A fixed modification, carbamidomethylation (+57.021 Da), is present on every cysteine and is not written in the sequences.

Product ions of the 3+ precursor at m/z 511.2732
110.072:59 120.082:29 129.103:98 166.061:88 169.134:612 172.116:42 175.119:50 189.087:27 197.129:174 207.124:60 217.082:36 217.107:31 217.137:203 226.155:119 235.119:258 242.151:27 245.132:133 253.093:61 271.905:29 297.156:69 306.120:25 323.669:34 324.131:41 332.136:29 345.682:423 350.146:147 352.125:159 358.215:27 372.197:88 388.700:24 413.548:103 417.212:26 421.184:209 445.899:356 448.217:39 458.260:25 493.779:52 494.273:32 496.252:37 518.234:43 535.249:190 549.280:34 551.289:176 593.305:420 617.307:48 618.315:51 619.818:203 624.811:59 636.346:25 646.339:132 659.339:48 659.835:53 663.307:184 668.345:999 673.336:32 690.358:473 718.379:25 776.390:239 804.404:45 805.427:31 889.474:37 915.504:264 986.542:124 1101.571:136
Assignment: PVPHDAPKPPGYTR (prob. 99%)
Modifications: none | Elemental formula: C70H106N20O19 | Error: +2.3 ppm | From protein: Metallophosphoesterase domain-containing protein 1 (MPPED1, O15442) | Residues whose order the peaks leave open: P1-V2, P7-K8, G11-T13
Fragment annotation: 110.072: imm H; 169.134: a2; 175.119: y1; 197.129: b2; 207.124: int. PH-CO; 226.155: int. PK; 235.119: int. PH; 253.093: int. HD; 297.156: y5 2+; 324.131: int. HDA; 345.682: y6 2+; 350.146: int. PHD; 413.548: y11 3+; 421.184: int. PHDA; 445.899: y12 3+; 458.260: y8 2+; 493.779: y9 2+; 496.252: y4; 518.234: int. PHDAP; 551.289: y10 2+; 593.305: y5; 617.307: b6; 619.818: y11 2+; 659.339: y12-H2O 2+; 659.835: y12-NH3 2+; 668.345: y12 2+; 673.336: y6-NH3; 690.358: y6; 915.504: y8; 986.542: y9; 1101.571: y10

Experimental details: Sample from Homo sapiens. Peptide fragmentation: HCD.